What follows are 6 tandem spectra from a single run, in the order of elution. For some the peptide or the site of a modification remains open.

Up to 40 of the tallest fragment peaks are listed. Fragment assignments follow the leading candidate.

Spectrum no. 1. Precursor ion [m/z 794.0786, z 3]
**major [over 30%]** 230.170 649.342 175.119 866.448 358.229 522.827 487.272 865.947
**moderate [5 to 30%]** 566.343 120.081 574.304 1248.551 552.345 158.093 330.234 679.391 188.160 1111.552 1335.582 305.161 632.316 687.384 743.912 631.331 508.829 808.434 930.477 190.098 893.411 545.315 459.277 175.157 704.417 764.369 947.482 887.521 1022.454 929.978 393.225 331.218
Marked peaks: 120.081 -> imm. F; 158.093 -> y1-NH3; 175.119 -> y1; 230.170 -> tag ion; 305.161 -> y2-NH3; 330.234 -> a1; 358.229 -> b1; 393.225 -> y3; 459.277 -> a2; 487.272 -> b2; 522.827 -> b5(2+); 566.343 -> b6(2+); 574.304 -> b3; 632.316 -> y5-NH3; 649.342 -> y5; 679.391 -> b8(2+); 687.384 -> b4; 743.912 -> b9(2+); 764.369 -> y6; 808.434 -> b10(2+); 865.947 -> b11(2+); 866.448 -> b11(2+) M+1; 893.411 -> y7; 929.978 -> b12(2+); 930.477 -> b12(2+) M+1; 1022.454 -> y8; 1248.551 -> y10; 1335.582 -> y11
Putative peptide: (+229.16)-QESLK(+229.16)SPEEEDQQAFR via the M+1 peak
Est. probability: 99%
Modified residues: a TMT 6/10/11-plex tag on the N-terminus and a TMT 6/10/11-plex tag on K5; Elemental formula: C96[13C]8H165N25[15N]2O36; Calculated mass: 2378.2120 Da; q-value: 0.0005

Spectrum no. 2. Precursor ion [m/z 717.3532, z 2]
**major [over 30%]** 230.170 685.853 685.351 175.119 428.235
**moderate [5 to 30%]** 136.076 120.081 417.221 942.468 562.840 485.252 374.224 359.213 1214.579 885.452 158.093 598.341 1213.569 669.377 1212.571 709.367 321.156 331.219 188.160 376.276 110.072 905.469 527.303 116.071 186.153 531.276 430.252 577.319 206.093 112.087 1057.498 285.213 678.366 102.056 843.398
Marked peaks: 102.056 -> imm. E; 112.087 -> imm. R-NH3; 120.081 -> imm. F; 136.076 -> imm. Y; 158.093 -> y1-NH3; 175.119 -> y1; 230.170 -> tag ion; 321.156 -> y2-NH3; 428.235 -> b2-CH4SO; 485.252 -> y3; 527.303 -> b3-CH4SO; 598.341 -> b4-CH4SO; 669.377 -> b5-CH4SO; 685.351 -> parent-CH4SO(2+); 685.853 -> parent-CH4SO(2+) M+1; 843.398 -> y7; 885.452 -> b7-CH4SO; 942.468 -> y8; 1057.498 -> y9
Putative peptide: (+229.16)-M(+15.99)DVAASEFYR
Est. probability: 99%
Modified residues: a TMT 6/10/11-plex tag on the N-terminus and oxidation on M1; Elemental formula: C60[13C]4H97N14[15N]O20S; Calculated mass: 1432.6860 Da; Precursor mass error: +4.1 ppm; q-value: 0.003

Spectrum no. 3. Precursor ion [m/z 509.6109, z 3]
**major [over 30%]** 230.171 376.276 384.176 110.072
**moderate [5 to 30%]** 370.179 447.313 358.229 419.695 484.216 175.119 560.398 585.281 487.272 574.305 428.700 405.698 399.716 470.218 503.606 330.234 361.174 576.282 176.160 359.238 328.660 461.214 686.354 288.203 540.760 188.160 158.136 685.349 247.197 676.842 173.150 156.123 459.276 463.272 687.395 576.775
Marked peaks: 230.171 -> tag ion; 330.234 -> a1; 358.229 -> b1; 376.276 -> y1; 447.313 -> y2; 459.276 -> a2; 487.272 -> b2; 503.606 -> parent-H2O(3+); 560.398 -> y3
Putative peptide: (+229.16)-QELEAELAK(+229.16), carrying a calcium ion in place of two protons (+37.947 Da) at an undetermined site
Est. probability: 90%

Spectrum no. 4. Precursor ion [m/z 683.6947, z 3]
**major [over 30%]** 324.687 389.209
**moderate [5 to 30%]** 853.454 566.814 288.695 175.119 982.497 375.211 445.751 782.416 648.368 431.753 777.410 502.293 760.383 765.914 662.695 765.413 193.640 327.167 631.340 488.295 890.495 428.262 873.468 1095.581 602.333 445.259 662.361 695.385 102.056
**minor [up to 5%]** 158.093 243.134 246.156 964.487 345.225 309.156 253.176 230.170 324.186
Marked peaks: 102.056 -> imm. E; 158.093 -> y1-NH3; 175.119 -> y1; 193.640 -> b1(2+); 230.170 -> tag ion; 243.134 -> int(EI); 246.156 -> y2; 324.687 -> b3(2+); 345.225 -> y3; 389.209 -> b4(2+); 428.262 -> y4-CH4SO; 445.751 -> b5(2+); 502.293 -> b6(2+); 566.814 -> b7(2+); 602.333 -> b8(2+); 631.340 -> b3-NH3; 648.368 -> b3; 662.361 -> y6; 695.385 -> y7-CH4SO; 760.383 -> b4-NH3; 777.410 -> b4; 782.416 -> y8-CH4SO; 853.454 -> y9-CH4SO; 873.468 -> b5-NH3; 890.495 -> b5; 982.497 -> y10-CH4SO; 1095.581 -> y11-CH4SO
Putative peptide: (+229.16)-RFDEILEASD(-18.01)GIM(+15.99)VAR
Est. probability: 90%
Modified residues: a TMT 6/10/11-plex tag on the N-terminus, dehydration on D10 and oxidation on M13; Elemental formula: C86[13C]4H146N23[15N]O28S; Calculated mass: 2048.0564 Da; Precursor mass error: +2.9 ppm; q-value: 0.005

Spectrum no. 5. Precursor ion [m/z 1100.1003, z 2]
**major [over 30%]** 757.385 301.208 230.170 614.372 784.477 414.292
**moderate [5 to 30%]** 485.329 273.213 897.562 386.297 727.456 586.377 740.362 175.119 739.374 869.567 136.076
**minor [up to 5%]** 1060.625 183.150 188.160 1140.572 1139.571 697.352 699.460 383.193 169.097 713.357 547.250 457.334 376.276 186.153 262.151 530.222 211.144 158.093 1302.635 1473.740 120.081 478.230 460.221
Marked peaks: 136.076 -> imm. Y; 158.093 -> y1-NH3; 169.097 -> int(PA); 175.119 -> y1; 183.150 -> int(PL-CO); 211.144 -> int(PL); 230.170 -> tag ion; 262.151 -> y2; 273.213 -> a1; 301.208 -> b1; 383.193 -> int(PAVD); 386.297 -> a2; 414.292 -> b2; 457.334 -> a3; 485.329 -> b3; 530.222 -> y5-NH3; 547.250 -> y5; 586.377 -> a4; 614.372 -> b4; 699.460 -> a5; 727.456 -> b5; 739.374 -> y7-H2O; 740.362 -> y7-NH3; 757.385 -> y7; 784.477 -> b6; 869.567 -> a7; 897.562 -> b7; 1060.625 -> b8; 1139.571 -> y11; 1140.572 -> y11 M+1; 1302.635 -> y12
Putative peptide: (+229.16)-AIAELGIYPAVDPLD(-18.01)STSR
Est. probability: 65%
Runners-up: (+229.16)-AIAELGIYPAVDPLDS(-18.01)TSR 15%; (+229.16)-AIAELGIYPAVDPLDST(-18.01)SR 10%
The fragments leave the site open.

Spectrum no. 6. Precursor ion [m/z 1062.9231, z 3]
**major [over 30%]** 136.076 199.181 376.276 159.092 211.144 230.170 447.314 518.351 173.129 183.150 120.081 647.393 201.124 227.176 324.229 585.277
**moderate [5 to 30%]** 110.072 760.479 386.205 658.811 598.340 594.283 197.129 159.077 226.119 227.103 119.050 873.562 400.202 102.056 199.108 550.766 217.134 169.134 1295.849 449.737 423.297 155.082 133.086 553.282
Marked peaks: 102.056 -> imm. E; 110.072 -> imm. H; 120.081 -> imm. F; 230.170 -> tag ion; 324.229 -> int(PLL); 376.276 -> y1; 400.202 -> b5(2+); 423.297 -> int(VPLL); 447.314 -> y2; 449.737 -> b6(2+); 518.351 -> y3; 550.766 -> b8(2+); 585.277 -> b9-H2O(2+); 594.283 -> b9(2+); 598.340 -> b4-CH4SO; 647.393 -> y4; 658.811 -> b10-H2O(2+); 760.479 -> y5; 873.562 -> y6; 1295.849 -> y10
Putative peptide: (+229.16)-AVM(+15.99)DHVSDSFLETNVPLLVLIEAAK(+229.16) via the M+1 peak
Est. probability: 90%
Modified residues: a TMT 6/10/11-plex tag on the N-terminus, oxidation on M3 and a TMT 6/10/11-plex tag on K25; Elemental formula: C138[13C]8H239N31[15N]2O43S; Calculated mass: 3184.7459 Da

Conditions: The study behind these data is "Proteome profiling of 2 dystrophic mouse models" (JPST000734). The sample material stems from Mus musculus. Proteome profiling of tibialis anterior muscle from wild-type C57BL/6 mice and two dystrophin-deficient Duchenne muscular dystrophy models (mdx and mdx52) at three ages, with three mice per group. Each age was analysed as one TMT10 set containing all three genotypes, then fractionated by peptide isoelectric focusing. The sample: strain: C57BL/6 background; material: tibialis anterior muscle; health: mixed: healthy and Duchenne muscular dystrophy models; multiplexed genotypes: wild type, mdx, mdx52 (3 mice each); fraction: IEF fraction 33. Digested with trypsin. Fragment spectra were generated by HCD and measured on Q Exactive.